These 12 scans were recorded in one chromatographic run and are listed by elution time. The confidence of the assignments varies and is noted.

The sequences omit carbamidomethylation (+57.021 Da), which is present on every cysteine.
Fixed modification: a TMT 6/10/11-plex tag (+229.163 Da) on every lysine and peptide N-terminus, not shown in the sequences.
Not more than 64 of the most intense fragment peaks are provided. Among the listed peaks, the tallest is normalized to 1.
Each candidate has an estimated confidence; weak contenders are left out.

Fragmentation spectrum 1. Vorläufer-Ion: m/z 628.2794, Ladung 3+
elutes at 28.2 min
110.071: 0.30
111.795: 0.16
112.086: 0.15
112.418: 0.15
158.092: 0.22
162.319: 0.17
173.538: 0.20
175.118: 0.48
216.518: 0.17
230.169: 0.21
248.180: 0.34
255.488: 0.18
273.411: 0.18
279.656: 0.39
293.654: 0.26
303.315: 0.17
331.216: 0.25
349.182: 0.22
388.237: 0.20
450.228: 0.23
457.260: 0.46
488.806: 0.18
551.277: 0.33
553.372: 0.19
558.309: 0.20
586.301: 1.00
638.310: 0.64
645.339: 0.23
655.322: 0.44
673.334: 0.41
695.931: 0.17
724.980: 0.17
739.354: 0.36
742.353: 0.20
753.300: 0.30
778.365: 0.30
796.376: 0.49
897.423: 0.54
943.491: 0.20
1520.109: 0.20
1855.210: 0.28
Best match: TGS(+79.97)ESSQTGTSTTSSR (prob. 99%)
Elemental formula: C66[13C]4H121N21[15N]O36P
Theoretical neutral mass: 1881.8156 Da
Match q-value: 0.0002
Organism: Homo sapiens
Neutral mass: 1881.816 Da
Marked peaks: 175.118 is y1, 349.182 is y3, 450.228 is y4, 551.277 is y5, 638.310 is y6, 739.354 is y7, 796.376 is y8, 897.423 is y9, 331.216 is b1, 388.237 is b2, 158.092 is y1-NH3, 778.365 is y8-H2O, 457.260 is b3-H3PO4, 586.301 is b4-H3PO4, 673.334 is b5-H3PO4, 753.300 is b5-H2O, 112.086 is Imm-R-NH3, 230.169 is tag ion

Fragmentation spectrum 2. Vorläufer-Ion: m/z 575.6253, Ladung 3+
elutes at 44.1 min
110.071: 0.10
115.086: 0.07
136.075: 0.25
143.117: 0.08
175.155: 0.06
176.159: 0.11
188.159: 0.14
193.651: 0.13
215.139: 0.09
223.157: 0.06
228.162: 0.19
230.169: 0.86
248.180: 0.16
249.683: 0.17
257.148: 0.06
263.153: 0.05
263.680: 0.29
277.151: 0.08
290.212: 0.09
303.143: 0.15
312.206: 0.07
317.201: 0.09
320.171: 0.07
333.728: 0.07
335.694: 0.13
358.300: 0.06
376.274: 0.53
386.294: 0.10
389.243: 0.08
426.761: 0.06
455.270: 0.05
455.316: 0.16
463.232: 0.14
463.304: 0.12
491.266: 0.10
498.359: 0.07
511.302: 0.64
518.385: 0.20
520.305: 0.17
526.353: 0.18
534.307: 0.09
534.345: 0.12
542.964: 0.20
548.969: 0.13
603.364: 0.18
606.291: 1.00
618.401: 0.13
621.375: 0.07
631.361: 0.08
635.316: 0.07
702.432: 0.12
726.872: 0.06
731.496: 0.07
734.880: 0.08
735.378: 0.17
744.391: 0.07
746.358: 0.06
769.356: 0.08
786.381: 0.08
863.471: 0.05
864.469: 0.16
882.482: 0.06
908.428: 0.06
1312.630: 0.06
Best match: SSSDYRVS(+79.97)ASK (prob. 98%)
Elemental formula: C64[13C]8H120N17[15N]2O27P
Theoretical neutral mass: 1723.8548 Da
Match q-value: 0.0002
Organism: Homo sapiens
Neutral mass: 1723.854 Da
Marked peaks: 376.274 is y1, 463.304 is y2, 534.345 is y3, 317.201 is b1, 491.266 is b3, 606.291 is b4, 769.356 is b5, 463.232 is b6²⁺, 603.364 is y4-H3PO4, 702.432 is y5-H3PO4, 511.302 is y7-H3PO4²⁺, 908.428 is b6-NH3, 542.964 is prec-H3PO4³⁺, 136.075 is Imm-Y, 230.169 is tag ion

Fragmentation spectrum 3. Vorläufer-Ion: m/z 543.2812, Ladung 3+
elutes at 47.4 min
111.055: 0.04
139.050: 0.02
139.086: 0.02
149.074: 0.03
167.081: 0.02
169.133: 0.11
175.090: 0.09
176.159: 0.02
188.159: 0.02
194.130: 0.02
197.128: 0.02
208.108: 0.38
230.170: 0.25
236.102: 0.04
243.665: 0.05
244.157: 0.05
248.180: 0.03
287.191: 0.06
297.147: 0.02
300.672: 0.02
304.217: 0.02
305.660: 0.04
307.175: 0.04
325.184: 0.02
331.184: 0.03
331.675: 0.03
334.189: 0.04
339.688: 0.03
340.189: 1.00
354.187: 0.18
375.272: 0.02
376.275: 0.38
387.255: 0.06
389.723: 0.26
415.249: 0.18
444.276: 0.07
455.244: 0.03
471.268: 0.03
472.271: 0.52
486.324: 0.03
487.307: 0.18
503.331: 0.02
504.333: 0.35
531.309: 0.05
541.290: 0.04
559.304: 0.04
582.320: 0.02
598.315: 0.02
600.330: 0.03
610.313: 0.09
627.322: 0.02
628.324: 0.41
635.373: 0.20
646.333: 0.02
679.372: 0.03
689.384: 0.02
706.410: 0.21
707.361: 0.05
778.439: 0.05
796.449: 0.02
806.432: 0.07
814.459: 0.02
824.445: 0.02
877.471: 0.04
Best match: GQGSS(+79.97)PVAMQK (prob. 99%)
Elemental formula: C60[13C]8H117N16[15N]2O23PS
Theoretical neutral mass: 1626.8206 Da
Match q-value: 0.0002
Organism: Homo sapiens
Neutral mass: 1626.822 Da
Marked peaks: 376.275 is y1, 504.333 is y2, 635.373 is y3, 706.410 is y4, 287.191 is b1, 415.249 is b2, 472.271 is b3, 559.304 is b4, 486.324 is y2-H2O, 487.307 is y2-NH3, 244.157 is y2-NH3²⁺, 689.384 is y4-NH3, 455.244 is b3-NH3, 541.290 is b4-H2O, 628.324 is b5-H3PO4, 824.445 is b7-H3PO4, 387.255 is a2, 444.276 is a3, 531.309 is a4, 169.133 is internal PV-CO, 197.128 is internal PV, 230.170 is tag ion

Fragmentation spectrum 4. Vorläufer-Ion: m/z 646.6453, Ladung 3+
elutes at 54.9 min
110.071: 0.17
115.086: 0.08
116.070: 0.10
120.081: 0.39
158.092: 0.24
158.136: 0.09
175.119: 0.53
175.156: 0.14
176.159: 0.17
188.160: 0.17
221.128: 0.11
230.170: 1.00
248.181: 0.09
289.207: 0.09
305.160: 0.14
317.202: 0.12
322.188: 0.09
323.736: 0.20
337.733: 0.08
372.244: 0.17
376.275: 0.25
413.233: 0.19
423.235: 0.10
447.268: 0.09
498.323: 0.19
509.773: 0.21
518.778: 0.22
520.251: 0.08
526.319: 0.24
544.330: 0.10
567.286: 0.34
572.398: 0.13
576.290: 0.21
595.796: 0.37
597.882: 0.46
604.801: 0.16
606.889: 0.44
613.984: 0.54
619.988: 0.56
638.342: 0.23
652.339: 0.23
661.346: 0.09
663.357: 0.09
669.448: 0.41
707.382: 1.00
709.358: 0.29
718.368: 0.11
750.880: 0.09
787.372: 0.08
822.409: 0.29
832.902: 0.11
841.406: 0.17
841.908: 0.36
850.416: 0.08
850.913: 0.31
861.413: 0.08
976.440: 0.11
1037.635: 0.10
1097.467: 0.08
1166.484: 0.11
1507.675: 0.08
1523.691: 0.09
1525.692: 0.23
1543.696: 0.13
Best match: SKS(+79.97)CDDGLNTFR (prob. 99%)
Elemental formula: C72[13C]8H131N20[15N]2O29PS
Theoretical neutral mass: 1936.9120 Da
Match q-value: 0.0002
Organism: Homo sapiens
Neutral mass: 1936.914 Da
Marked peaks: 175.119 is y1, 322.188 is y2, 423.235 is y3, 707.382 is y6, 822.409 is y7, 1097.467 is y9, 317.202 is b1, 337.733 is b2²⁺, 158.092 is y1-NH3, 305.160 is y2-NH3, 520.251 is y4-NH3, 1166.484 is y10-H3PO4, 372.244 is b3-H3PO4²⁺, 509.773 is b5-H3PO4²⁺, 567.286 is b6-H3PO4²⁺, 595.796 is b7-H3PO4²⁺, 652.339 is b8-H3PO4²⁺, 709.358 is b9-H3PO4²⁺, 289.207 is a1, 613.984 is prec-H3PO4³⁺, 120.081 is Imm-F, 230.170 is tag ion

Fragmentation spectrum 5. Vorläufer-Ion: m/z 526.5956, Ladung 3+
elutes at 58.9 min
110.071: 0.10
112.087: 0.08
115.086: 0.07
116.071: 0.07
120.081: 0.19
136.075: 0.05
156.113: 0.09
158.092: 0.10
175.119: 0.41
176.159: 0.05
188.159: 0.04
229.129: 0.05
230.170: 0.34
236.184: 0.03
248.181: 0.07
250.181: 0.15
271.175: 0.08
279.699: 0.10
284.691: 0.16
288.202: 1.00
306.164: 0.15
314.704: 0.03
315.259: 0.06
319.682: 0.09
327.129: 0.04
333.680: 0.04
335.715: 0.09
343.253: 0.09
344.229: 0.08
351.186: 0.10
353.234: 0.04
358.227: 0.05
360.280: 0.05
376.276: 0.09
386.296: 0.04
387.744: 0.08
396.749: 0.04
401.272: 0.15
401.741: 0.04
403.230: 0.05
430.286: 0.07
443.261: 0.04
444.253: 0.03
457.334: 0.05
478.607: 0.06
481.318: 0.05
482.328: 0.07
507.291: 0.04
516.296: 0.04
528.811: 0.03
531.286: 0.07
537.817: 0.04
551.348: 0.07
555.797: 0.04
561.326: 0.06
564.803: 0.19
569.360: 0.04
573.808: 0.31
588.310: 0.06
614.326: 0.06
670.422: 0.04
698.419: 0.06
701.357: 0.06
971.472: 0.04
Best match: LRS(+79.97)FSM(+15.99)QDLR (prob. 98%)
Elemental formula: C61[13C]4H110N18[15N]O22PS
Theoretical neutral mass: 1576.7636 Da
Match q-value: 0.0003
Organism: Homo sapiens
Neutral mass: 1576.765 Da
Marked peaks: 175.119 is y1, 288.202 is y2, 403.230 is y3, 531.286 is y4, 343.253 is b1, 250.181 is b2²⁺, 333.680 is b3²⁺, 158.092 is y1-NH3, 271.175 is y2-NH3, 614.326 is y5-CH4SO, 701.357 is y6-CH4SO, 482.328 is b2-NH3, 284.691 is b3-H3PO4²⁺, 358.227 is b4-H3PO4²⁺, 401.741 is b5-H3PO4²⁺, 315.259 is a1, 112.087 is Imm-R-NH3, 120.081 is Imm-F, 230.170 is tag ion

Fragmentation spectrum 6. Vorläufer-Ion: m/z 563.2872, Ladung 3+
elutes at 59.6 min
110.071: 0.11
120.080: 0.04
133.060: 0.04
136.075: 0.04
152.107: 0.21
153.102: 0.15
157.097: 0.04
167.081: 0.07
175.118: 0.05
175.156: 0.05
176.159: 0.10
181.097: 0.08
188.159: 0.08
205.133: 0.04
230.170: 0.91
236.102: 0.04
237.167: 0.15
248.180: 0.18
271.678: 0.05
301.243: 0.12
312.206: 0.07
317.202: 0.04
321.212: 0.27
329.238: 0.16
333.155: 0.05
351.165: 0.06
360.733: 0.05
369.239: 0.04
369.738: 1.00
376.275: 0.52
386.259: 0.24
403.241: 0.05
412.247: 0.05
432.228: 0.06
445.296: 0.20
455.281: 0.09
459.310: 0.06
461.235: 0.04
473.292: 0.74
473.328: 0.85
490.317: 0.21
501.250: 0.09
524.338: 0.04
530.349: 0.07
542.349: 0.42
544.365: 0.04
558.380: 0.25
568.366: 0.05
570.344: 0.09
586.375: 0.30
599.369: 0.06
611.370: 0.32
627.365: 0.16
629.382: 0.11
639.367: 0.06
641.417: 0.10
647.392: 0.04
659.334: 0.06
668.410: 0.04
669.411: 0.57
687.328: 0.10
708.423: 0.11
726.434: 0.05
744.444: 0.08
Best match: VGSLT(+79.97)PPSS(+79.97)PK (prob. 98%)
Elemental formula: C63[13C]8H122N14[15N]2O26P2
Theoretical neutral mass: 1686.8401 Da
Organism: Homo sapiens
Neutral mass: 1686.840 Da
Marked peaks: 376.275 is y1, 473.328 is y2, 237.167 is y2²⁺, 461.235 is y6²⁺, 329.238 is b1, 386.259 is b2, 473.292 is b3, 586.375 is b4, 542.349 is y3-H3PO4, 271.678 is y3-H3PO4²⁺, 629.382 is y4-H3PO4, 726.434 is y5-H3PO4, 412.247 is y6-H3PO4²⁺, 455.281 is b3-H2O, 568.366 is b4-H2O, 669.411 is b5-H3PO4, 301.243 is a1, 445.296 is a3, 558.380 is a4, 230.170 is tag ion

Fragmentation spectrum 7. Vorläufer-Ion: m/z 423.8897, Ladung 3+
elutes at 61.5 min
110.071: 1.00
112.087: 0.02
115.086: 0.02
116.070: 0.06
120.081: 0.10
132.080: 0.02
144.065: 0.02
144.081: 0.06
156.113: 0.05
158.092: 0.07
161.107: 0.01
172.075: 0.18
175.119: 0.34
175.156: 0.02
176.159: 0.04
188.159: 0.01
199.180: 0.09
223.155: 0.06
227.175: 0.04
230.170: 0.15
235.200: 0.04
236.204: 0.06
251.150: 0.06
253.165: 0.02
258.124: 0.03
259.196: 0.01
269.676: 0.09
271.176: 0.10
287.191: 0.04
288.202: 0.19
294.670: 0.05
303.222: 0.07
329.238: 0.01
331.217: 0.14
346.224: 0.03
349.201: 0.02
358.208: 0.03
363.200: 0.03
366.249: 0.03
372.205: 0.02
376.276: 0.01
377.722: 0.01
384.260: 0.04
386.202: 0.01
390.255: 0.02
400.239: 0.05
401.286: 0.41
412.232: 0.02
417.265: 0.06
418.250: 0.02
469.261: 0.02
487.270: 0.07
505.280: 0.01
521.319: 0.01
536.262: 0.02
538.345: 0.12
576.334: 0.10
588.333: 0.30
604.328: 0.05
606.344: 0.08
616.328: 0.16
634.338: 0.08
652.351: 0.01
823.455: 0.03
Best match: TSS(+79.97)FHLLR (prob. 95%)
Elemental formula: C51[13C]4H90N14[15N]O17P
Theoretical neutral mass: 1268.6481 Da
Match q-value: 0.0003
Organism: Homo sapiens
Neutral mass: 1268.647 Da
Marked peaks: 175.119 is y1, 288.202 is y2, 401.286 is y3, 538.345 is y4, 269.676 is y4²⁺, 331.217 is b1, 418.250 is b2, 158.092 is y1-NH3, 271.176 is y2-NH3, 384.260 is y3-NH3, 521.319 is y4-NH3, 377.722 is y6-H3PO4²⁺, 400.239 is b2-H2O, 487.270 is b3-H3PO4, 634.338 is b4-H3PO4, 386.202 is b5-H3PO4²⁺, 303.222 is a1, 390.255 is a2, 199.180 is internal LL-CO, 223.155 is internal HL-CO, 227.175 is internal LL, 251.150 is internal HL, 110.071 is Imm-H, 112.087 is Imm-R-NH3, 120.081 is Imm-F, 230.170 is tag ion

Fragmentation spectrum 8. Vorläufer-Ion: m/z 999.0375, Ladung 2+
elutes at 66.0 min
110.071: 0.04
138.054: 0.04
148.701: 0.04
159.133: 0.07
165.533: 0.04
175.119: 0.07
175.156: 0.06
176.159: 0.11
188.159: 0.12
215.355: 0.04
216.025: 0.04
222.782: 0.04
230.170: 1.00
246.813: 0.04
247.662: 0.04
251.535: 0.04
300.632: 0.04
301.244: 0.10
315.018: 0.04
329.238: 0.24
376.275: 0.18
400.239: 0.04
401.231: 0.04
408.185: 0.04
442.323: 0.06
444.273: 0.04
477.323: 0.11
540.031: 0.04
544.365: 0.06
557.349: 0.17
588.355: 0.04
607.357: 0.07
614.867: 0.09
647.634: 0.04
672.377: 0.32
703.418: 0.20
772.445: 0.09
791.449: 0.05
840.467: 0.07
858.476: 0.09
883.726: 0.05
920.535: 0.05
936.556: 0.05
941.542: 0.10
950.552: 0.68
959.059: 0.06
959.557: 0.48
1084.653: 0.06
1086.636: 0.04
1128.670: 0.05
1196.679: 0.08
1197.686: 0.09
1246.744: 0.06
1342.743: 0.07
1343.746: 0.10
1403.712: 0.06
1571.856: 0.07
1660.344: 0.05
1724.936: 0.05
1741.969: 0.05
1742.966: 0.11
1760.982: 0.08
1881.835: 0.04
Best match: VLDDVSIRS(+79.97)PETK (prob. 99%)
Elemental formula: C78[13C]8H148N19[15N]2O30P
Theoretical neutral mass: 1996.0648 Da
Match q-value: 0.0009
Organism: Homo sapiens
Neutral mass: 1996.060 Da
Marked peaks: 376.275 is y1, 477.323 is y2, 703.418 is y4, 329.238 is b1, 442.323 is b2, 557.349 is b3, 672.377 is b4, 858.476 is b6, 588.355 is y3-H2O, 772.445 is y5-H3PO4, 1342.743 is y10-H3PO4, 840.467 is b6-H2O, 1196.679 is b9-H3PO4, 301.244 is a1, 230.170 is tag ion, 1197.686 is b9-H3PO4 isotope, 1343.746 is y10-H3PO4 isotope

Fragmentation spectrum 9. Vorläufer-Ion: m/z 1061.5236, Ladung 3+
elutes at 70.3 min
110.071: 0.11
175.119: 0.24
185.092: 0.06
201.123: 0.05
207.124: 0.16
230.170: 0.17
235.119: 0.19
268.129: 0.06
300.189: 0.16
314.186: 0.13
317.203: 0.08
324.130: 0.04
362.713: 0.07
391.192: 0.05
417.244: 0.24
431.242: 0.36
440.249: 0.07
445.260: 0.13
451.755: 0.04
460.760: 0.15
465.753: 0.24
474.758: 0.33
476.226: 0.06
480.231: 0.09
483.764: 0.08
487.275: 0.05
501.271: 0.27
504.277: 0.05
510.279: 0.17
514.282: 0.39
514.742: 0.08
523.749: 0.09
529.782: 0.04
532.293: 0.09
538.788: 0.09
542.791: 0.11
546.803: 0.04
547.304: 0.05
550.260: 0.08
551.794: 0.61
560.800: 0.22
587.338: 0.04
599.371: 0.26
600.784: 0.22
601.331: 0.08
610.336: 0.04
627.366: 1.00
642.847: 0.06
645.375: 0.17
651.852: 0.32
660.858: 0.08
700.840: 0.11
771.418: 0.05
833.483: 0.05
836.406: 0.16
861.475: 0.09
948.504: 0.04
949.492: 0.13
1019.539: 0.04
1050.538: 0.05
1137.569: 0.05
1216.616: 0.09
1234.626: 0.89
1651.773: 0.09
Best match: SQS(+79.97)LPHSATVTLGGTSDPSTLSSSALSER (prob. 60%); or SQSLPHS(+79.97)ATVTLGGTSDPSTLSSSALSER (prob. 40%)
Organism: Homo sapiens
Neutral mass: 3181.549 Da
Marked peaks (best match): 175.119 is y1, 391.192 is y3, 504.277 is y4, 836.406 is y8, 949.492 is y9, 1050.538 is y10, 1137.569 is y11, 1234.626 is y12, 1651.773 is y17, 317.203 is b1, 445.260 is b2, 480.231 is b6²⁺, 523.749 is b7²⁺, 1216.616 is y12-H2O, 514.282 is b3-H3PO4, 627.366 is b4-H3PO4, 861.475 is b6-H3PO4, 431.242 is b6-H3PO4²⁺, 948.504 is b7-H3PO4, 474.758 is b7-H3PO4²⁺, 514.742 is b7-H2O²⁺, 1019.539 is b8-H3PO4, 510.279 is b8-H3PO4²⁺, 550.260 is b8-H2O²⁺, 560.800 is b9-H3PO4²⁺, 600.784 is b9-H2O²⁺, 610.336 is b10-H3PO4²⁺, 660.858 is b11-H3PO4²⁺, 700.840 is b11-H2O²⁺, 185.092 is internal PS, 201.123 is internal TV, 207.124 is internal PH-CO, 235.119 is internal PH, 110.071 is Imm-H, 230.170 is tag ion

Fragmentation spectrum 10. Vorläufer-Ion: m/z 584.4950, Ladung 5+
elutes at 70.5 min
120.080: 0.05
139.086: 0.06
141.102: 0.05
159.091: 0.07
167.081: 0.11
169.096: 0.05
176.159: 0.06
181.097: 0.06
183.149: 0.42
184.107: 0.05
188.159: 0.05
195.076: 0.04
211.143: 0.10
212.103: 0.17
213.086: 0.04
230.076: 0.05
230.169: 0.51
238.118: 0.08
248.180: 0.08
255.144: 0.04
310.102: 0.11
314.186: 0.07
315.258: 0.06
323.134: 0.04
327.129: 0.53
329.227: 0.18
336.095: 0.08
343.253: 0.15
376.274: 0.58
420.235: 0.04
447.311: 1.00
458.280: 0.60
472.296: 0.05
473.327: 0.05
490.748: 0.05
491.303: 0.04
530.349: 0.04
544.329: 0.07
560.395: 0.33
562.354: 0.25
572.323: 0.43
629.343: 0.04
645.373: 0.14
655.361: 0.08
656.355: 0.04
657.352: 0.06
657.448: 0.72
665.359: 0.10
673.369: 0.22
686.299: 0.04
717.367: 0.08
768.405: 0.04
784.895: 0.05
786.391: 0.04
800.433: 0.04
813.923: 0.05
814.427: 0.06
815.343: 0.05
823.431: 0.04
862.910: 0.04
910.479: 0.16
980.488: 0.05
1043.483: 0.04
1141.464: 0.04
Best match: LDNTPAS(+79.97)PPRS(+79.97)PAEPNDIPIAK (prob. 90%)
Elemental formula: C116[13C]8H204N30[15N]2O44P2
Theoretical neutral mass: 2917.4394 Da
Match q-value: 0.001
Organism: Homo sapiens
Neutral mass: 2917.439 Da
Marked peaks: 376.274 is y1, 447.311 is y2, 560.395 is y3, 657.448 is y4, 329.227 is y4²⁺, 343.253 is b1, 458.280 is b2, 572.323 is b3, 673.369 is b4, 491.303 is y7-H2O²⁺, 655.361 is b4-H2O, 910.479 is b7-H3PO4, 862.910 is b14-H3PO4²⁺, 315.258 is a1, 544.329 is a3, 645.373 is a4, 141.102 is internal PA-CO, 169.096 is internal PA, 183.149 is internal IP-CO, 184.107 is internal PN-CO, 211.143 is internal IP, 212.103 is internal PN, 230.076 is internal DN, 327.129 is internal PND, 336.095 is internal PAS(+79.97), 686.299 is internal PAS(+79.97)PPR, 230.169 is tag ion

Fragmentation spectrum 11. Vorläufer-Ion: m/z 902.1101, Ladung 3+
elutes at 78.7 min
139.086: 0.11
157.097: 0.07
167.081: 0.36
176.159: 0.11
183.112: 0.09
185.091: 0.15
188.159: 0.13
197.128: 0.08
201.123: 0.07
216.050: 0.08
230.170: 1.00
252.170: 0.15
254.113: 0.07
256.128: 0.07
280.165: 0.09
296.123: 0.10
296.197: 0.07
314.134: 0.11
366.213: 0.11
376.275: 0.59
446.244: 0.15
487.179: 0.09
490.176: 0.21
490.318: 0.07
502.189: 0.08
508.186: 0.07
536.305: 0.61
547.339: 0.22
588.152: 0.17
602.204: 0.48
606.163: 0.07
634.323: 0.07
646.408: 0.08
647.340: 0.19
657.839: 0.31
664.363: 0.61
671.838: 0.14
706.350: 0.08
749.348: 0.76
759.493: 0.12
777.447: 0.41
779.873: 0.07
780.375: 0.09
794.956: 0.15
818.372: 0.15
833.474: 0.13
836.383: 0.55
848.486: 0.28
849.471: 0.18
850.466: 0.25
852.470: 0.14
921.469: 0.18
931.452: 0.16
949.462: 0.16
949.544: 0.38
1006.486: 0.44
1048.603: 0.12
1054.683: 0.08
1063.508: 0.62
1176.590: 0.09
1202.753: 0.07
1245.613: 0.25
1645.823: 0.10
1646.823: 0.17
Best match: SESTDSLGGLS(+79.97)PSEVTAIQCK (prob. 95%)
Elemental formula: C104[13C]8H189N26[15N]2O44PS
Theoretical neutral mass: 2703.3080 Da
Organism: Homo sapiens
Neutral mass: 2703.308 Da
Marked peaks: 376.275 is y1, 536.305 is y2, 664.363 is y3, 777.447 is y4, 848.486 is y5, 1048.603 is y7, 446.244 is b2, 634.323 is b4, 749.348 is b5, 836.383 is b6, 949.462 is b7, 1006.486 is b8, 1063.508 is b9, 1176.590 is b10, 647.340 is y3-NH3, 818.372 is b6-H2O, 931.452 is b7-H2O, 1245.613 is b11-H3PO4, 921.469 is a7, 157.097 is internal PS-CO, 167.081 is internal PS-H2O, 183.112 is internal SL-H2O, 185.091 is internal PS, 201.123 is internal SL, 296.123 is internal PSE-H2O, 314.134 is internal PSE, 230.170 is tag ion

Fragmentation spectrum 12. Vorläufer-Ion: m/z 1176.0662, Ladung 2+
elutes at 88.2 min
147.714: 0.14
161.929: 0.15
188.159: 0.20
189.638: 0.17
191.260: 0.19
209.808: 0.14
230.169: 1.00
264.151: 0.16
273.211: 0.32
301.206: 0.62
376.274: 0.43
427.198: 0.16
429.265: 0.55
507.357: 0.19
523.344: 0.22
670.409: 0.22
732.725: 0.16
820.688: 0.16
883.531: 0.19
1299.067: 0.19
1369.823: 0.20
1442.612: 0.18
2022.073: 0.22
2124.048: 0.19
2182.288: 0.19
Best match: AQPS(+79.97)SSEDELDNVFFK (prob. 30%); or AQPSS(+79.97)SEDELDNVFFK (prob. 30%); or AQPSSS(+79.97)EDELDNVFFK (prob. 25%)
Organism: Homo sapiens
Neutral mass: 2350.118 Da
Marked peaks (best match): 376.274 is y1, 523.344 is y2, 670.409 is y3, 883.531 is y5, 301.206 is b1, 429.265 is b2, 273.211 is a1, 230.169 is tag ion

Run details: Sample origin: Homo sapiens. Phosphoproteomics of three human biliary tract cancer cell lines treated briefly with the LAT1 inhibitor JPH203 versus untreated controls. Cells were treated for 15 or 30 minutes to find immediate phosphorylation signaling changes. Tryptic phosphopeptides enriched by Fe(III)-IMAC, TMT 10-plex labeled, mixed, high pH C18 fractionated; nano LC-MS/MS on Q Exactive, MS2-based TMT quantitation. Sample details: material: biliary tract cancer cells; strain: KKU-100; time: 30 min; extract: Fe(III)-IMAC phosphopeptide enrichment. Protease used: trypsin. The data come from Q Exactive.